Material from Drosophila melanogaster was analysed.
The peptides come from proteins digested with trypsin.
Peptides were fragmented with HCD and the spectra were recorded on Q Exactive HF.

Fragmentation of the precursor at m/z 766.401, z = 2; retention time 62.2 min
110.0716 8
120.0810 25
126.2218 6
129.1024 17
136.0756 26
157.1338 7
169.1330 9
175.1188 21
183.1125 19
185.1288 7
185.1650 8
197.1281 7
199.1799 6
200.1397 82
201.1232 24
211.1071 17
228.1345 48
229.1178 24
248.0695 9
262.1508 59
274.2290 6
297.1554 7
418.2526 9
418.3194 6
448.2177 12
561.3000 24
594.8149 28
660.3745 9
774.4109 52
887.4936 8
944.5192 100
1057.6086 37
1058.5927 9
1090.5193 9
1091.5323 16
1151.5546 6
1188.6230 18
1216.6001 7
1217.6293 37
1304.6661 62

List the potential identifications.
NLSC(cam)LGINVIADSR
Conf.: 0.99

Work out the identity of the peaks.
| m/z | ion |
|---|---|
| 175.1188 | y_1 |
| 262.1508 | y_2 |
| 448.2177 | y_4 |
| 561.3000 | y_5 |
| 660.3745 | y_6 |
| 774.4109 | y_7 |
| 887.4936 | y_8 |
| 944.5192 | y_9 |
| 1057.6086 | y_10 |
| 1217.6293 | y_11 |
| 1304.6661 | y_12 |
| 228.1345 | b_2 |
| 211.1071 | b_2-NH3 |
| 297.1554 | b_3-H2O |
| 200.1397 | a_2 |
| 157.1338 | int(IA-CO) |
| 183.1125 | int(LS-H2O) |
| 185.1288 | int(IA) |
| 201.1232 | int(LS) |
| 248.0695 | int(SC(cam)) |